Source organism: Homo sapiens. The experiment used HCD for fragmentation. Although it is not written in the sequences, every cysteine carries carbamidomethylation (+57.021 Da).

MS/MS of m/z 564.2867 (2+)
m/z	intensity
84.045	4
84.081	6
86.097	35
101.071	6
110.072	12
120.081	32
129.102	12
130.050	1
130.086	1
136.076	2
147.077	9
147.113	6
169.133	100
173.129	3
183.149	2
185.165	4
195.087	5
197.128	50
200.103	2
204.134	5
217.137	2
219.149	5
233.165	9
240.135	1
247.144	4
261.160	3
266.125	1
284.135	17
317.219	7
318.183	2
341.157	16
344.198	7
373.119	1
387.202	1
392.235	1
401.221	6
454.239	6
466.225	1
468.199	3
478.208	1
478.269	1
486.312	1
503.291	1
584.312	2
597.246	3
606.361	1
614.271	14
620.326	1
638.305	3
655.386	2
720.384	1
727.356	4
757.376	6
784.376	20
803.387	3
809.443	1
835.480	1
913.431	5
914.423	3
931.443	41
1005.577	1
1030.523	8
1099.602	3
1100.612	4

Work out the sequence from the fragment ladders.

The 2+ precursor ion, m/z 564.2867, has neutral mass 1126.559 Da.

y ions read from the C-terminal end; the starting point is water plus a proton (19.018):
y1 147.077: +128.059 = Q
y2 284.135: +137.058 = H
y3 341.157: +57.022 = G
y4 454.239: +113.082 = L/I
y5 614.271: +160.032 = C(+57.02)
y6 727.356: +113.085 = L/I
y7 784.376: +57.020 = G
y8 931.443: +147.067 = F
y9 1030.523: +99.080 = V
What remains between the final y ion and the whole peptide (MH+)? 97.04 = P

Start at 1.007 (a proton) and follow the b series from the N-terminus:
b2 197.128: +196.121 = a gap consistent with P + V
b3 344.198: +147.070 = F
b4 401.221: +57.023 = G

So the match is PVFGICLGHQ, and its mass works out to 1126.559 Da. Telling L from I takes more than these masses.

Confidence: 99%
Marked peaks:
Imm-Q-17	84.045
Imm-L/I	86.097
Imm-Q	101.071
Imm-H	110.072
Imm-F	120.081
y1-17	130.050
y1	147.077
a2	169.133
GH internal	195.087
b2	197.128
VF-28 internal	219.149
VF internal	247.144
y2-18	266.125
y2	284.135
FGI internal	318.183
y3	341.157
b3	344.198
b4	401.221
y4	454.239
y8^2	466.225
CLGH internal	468.199
FGIC internal	478.208
y5-17	597.246
y5	614.271
y6	727.356
y7	784.376
y8-17	914.423
y8	931.443
y9	1030.523